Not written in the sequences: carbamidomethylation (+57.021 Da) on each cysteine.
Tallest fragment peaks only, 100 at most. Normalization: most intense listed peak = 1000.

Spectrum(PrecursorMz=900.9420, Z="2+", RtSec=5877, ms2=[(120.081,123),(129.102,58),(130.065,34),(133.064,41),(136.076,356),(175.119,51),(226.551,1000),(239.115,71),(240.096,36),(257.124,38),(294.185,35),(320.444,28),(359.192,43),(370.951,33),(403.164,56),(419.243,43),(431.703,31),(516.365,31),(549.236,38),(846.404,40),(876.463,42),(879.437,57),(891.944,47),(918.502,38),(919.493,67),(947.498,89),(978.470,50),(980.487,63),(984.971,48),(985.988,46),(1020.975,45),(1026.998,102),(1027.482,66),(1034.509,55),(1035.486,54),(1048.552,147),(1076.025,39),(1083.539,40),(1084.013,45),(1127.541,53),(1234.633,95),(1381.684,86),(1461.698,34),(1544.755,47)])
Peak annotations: 175.119 y1, 419.243 y3, 876.463 y8, 947.498 y9, 1048.552 y10, 1234.633 y11, 1381.684 y12, 1544.755 y13, 257.124 b2, 239.115 b2-H2O, 240.096 b2-NH3, 403.164 b3-NH3, 120.081 immonium F, 136.076 immonium Y
Hits:
* QQYFWTAASLADIMR, probability 0.99
Modified residues: none; Error: +1.6 ppm; Bonds covered: 8 of 14; Protein: Alpha-1,4 glucan phosphorylase (FOMPIDRAFT_1124792, S8FLU7); Precursor neutral mass: 1799.869 Da; Residues whose order the peaks leave open: A8-D12, I13-M14

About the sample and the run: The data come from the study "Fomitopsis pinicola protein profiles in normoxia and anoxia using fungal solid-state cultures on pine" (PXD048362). The material is from Fomitopsis pinicola. The protease here was trypsin. Mass spectrometer: Orbitrap Exploris 480.